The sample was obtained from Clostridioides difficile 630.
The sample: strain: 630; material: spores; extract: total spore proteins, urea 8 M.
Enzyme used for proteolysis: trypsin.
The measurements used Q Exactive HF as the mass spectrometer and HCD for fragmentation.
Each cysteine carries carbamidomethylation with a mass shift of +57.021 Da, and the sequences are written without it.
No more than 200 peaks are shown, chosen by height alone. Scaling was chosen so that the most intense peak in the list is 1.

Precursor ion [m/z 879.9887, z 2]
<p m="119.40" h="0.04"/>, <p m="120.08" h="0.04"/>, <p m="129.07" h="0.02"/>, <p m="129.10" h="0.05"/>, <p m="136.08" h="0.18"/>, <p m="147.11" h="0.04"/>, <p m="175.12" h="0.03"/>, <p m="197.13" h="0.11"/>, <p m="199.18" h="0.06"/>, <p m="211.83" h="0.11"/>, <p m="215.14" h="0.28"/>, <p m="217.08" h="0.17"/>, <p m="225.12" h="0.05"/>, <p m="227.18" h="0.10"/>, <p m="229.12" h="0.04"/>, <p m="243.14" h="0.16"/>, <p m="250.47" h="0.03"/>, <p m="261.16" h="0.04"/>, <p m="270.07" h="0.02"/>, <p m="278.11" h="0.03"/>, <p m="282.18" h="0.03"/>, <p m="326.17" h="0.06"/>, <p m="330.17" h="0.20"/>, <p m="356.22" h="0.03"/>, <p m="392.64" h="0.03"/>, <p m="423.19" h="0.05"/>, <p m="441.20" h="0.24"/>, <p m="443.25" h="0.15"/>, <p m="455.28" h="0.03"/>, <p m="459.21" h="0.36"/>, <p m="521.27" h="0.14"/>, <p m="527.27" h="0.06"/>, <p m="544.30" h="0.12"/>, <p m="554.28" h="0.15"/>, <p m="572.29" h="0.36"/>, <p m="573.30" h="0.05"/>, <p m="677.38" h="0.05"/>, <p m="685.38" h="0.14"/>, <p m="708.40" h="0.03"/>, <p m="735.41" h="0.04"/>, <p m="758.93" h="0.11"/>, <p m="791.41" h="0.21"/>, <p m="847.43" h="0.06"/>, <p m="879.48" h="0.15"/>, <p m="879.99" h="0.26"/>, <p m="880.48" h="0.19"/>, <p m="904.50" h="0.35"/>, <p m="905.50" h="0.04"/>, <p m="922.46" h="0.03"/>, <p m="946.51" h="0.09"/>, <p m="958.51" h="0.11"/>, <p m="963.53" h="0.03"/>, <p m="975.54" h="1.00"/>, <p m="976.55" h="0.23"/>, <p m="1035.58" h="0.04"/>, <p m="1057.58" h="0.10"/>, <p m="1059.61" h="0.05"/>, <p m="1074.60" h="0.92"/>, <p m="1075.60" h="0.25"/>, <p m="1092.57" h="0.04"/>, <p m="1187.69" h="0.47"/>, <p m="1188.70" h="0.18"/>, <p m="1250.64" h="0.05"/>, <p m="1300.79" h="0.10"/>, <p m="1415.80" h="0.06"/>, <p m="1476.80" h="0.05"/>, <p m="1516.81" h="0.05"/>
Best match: EITDLLVAINRPYNK (confidence 0.99)
Elemental formula: C79H131N21O24
Theoretical neutral mass: 1757.9676 Da
Precursor mass error: -2.7 ppm
Cleavages seen: 12 of 14
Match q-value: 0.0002
From protein: Single-stranded DNA-binding protein (ssb, Q17ZY1)
Fragment matches: y8 975.54 | y9 1074.60 | y10 1187.69 | b5 572.29 | b4 459.21 | y7 904.50 | a2 215.14 | y9 M+1 1075.60 | b4-H2O 441.20 | y8 M+1 976.55 | y6 791.41 | internal ITD 330.17 | y10 M+1 1188.70 | immonium Y 136.08 | internal TD 217.08 | b2 243.14 | b5-H2O 554.28 | internal ITDL 443.25 | y4 521.27 | b6 685.38 | a5 544.30 | y13++ 758.93 | y8-NH3 958.51 | internal LL 227.18 | y9-NH3 1057.58 | y11 1300.79 | internal LL-CO 199.18 | y12 1415.80 | b3-H2O 326.17 | y1-H2O 129.10 | b5 M+1 573.30 | b2-H2O 225.12 | y5 677.38 | internal DL 229.12 | y1 147.11 | y7 M+1 905.50 | y2 261.16 | y12++ 708.40 | internal YN 278.11